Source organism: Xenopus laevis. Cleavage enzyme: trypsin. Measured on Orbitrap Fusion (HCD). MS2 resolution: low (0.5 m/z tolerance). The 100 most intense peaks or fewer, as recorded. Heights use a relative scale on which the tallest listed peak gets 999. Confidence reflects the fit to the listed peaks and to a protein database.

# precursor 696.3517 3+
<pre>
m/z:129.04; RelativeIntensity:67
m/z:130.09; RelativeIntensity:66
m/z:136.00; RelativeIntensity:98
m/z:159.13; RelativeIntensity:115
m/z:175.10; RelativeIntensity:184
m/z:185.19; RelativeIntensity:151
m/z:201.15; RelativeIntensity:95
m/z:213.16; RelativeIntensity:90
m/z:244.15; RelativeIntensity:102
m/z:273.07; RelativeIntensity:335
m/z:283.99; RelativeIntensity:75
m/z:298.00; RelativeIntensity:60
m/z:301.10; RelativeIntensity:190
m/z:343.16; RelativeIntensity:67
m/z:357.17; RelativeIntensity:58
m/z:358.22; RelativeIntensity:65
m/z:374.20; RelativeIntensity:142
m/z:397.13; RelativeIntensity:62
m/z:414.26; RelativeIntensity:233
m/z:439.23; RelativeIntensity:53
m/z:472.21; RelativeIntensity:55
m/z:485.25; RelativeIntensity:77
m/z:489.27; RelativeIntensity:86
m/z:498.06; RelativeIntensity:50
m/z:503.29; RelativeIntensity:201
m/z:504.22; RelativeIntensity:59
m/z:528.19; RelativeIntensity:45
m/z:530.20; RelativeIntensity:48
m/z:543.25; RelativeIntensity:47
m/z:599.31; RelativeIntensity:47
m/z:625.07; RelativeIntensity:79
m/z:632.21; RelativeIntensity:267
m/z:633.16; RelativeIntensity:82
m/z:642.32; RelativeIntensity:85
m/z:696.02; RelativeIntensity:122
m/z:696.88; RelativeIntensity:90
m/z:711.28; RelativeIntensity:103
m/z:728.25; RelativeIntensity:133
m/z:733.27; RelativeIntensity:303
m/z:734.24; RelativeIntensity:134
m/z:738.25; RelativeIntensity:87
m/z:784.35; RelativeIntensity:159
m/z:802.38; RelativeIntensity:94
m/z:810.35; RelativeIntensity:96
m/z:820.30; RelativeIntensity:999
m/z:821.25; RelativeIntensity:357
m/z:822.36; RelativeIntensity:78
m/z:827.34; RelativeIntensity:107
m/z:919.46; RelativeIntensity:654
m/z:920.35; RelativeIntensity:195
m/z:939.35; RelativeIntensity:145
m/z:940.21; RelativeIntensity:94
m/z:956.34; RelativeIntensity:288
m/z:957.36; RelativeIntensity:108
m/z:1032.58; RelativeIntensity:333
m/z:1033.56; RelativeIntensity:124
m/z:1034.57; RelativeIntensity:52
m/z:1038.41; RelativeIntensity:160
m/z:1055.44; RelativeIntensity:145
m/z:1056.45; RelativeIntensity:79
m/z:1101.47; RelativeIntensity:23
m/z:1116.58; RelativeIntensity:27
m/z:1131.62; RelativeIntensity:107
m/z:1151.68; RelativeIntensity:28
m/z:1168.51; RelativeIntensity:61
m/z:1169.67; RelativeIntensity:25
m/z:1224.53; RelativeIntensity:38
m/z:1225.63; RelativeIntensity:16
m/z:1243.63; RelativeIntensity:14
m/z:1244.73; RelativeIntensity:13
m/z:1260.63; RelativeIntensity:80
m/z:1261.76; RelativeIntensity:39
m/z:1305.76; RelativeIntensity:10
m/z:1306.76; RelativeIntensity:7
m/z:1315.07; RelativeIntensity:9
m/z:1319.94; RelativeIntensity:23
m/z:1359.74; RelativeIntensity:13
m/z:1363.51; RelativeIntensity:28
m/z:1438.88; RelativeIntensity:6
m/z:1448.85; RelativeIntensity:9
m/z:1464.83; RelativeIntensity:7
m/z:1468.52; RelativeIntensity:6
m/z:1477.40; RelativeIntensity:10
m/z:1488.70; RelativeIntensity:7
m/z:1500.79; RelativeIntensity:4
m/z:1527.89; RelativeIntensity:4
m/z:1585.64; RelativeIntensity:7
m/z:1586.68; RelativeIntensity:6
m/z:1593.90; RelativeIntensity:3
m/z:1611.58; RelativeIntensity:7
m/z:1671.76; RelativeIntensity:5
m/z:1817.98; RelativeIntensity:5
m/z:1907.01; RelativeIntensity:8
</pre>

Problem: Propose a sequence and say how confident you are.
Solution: NWLANEVEVLVSTEEAQR (confidence 99%)

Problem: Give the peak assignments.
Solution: 159.13 -> W immonium, 175.10 -> y1, 273.07 -> a2, 283.99 -> b2-NH3, 301.10 -> b2, 357.17 -> y3-NH3, 374.20 -> y3, 397.13 -> b3-NH3, 414.26 -> b3, 503.29 -> y4, 504.22 -> y4 13C, 528.19 -> b9++, 599.31 -> b5, 632.21 -> y5, 633.16 -> y5 13C, 711.28 -> b6-NH3, 728.25 -> b6 or b13++, 733.27 -> y6, 734.24 -> y6 13C, 784.35 -> b14-H2O++ or b14-NH3++, 802.38 -> y7-H2O or y14++, 810.35 -> b7-NH3, 820.30 -> y7, 821.25 -> y7 13C, 827.34 -> b7, 919.46 -> y8, 920.35 -> y8 13C, 939.35 -> b8-NH3, 940.21 -> b8-NH3 13C, 956.34 -> b8, 957.36 -> b8 13C, 1032.58 -> y9, 1033.56 -> y9 13C, 1055.44 -> b9, 1056.45 -> b9 13C, 1131.62 -> y10, 1151.68 -> b10-NH3, 1168.51 -> b10, 1169.67 -> b10 13C, 1260.63 -> y11, 1261.76 -> y11 13C, 1359.74 -> y12, 1488.70 -> y13

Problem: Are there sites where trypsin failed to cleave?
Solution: Count: 0.

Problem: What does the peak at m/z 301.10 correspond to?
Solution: Ion: b2. m/z: 301.10. Corresponds to the first 2 residues (NW), charge 1+.